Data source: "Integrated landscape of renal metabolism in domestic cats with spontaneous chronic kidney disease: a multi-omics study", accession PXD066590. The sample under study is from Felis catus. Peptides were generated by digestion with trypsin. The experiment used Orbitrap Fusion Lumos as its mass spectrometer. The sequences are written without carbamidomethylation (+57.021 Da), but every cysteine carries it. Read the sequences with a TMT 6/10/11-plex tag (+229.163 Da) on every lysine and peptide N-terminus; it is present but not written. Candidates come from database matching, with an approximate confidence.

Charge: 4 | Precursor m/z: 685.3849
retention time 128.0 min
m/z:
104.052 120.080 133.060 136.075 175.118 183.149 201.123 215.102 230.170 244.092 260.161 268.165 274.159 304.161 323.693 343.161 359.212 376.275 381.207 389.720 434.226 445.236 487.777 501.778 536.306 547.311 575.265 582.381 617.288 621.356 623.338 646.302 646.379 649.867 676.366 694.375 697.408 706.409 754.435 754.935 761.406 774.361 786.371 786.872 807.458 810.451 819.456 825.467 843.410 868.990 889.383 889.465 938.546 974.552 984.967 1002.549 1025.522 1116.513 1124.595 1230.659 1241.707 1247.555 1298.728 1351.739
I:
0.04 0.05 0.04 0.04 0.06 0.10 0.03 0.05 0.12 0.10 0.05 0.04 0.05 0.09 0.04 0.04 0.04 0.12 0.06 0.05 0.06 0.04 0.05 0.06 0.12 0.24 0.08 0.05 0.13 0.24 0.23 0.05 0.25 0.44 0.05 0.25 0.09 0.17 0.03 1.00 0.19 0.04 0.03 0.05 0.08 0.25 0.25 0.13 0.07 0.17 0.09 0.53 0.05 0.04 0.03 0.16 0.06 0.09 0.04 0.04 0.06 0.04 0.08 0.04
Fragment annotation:
- y1+, 175.118
- y2+, 304.161
- y5+, 617.288
- y6+, 974.552
- y6++, 487.777
- y9+, 1241.707
- y9++, 621.356
- y10+, 1298.728
- y10++, 649.867
- y11++, 706.409
- y12++, 754.935
- y13++, 819.456
- y14++, 868.990
- b2+, 434.226
- b3+, 547.311
- b4+, 646.379
- b5+, 761.406
- b6+, 889.465
- b7+, 1002.549
- b9+, 1230.659
- y11-H2O++, 697.408
- y13-H2O++, 810.451
- b4-CH4SO+, 582.381
- b6-CH4SO+, 825.467
- b7-CH4SO+, 938.546
- internal VD, 215.102
- internal DQ, 244.092
- internal PLG, 268.165
- internal VDQ, 343.161
- imm(M), 104.052
- whole tag, 230.170
Candidate sequences:
1) M(ox)GLVDQLVEPLGPGLKPSEER, 99%
Monoisotopic mass: 2737.5090 Da
Mass error: +0.5 ppm
Bond coverage: 15 of 20
Protein: enoyl-CoA hydratase (HADHA, A0ABI7XMS2)
Species: Felis catus
Stretches of unproven order: M1-G2, P13-L15, P17-E19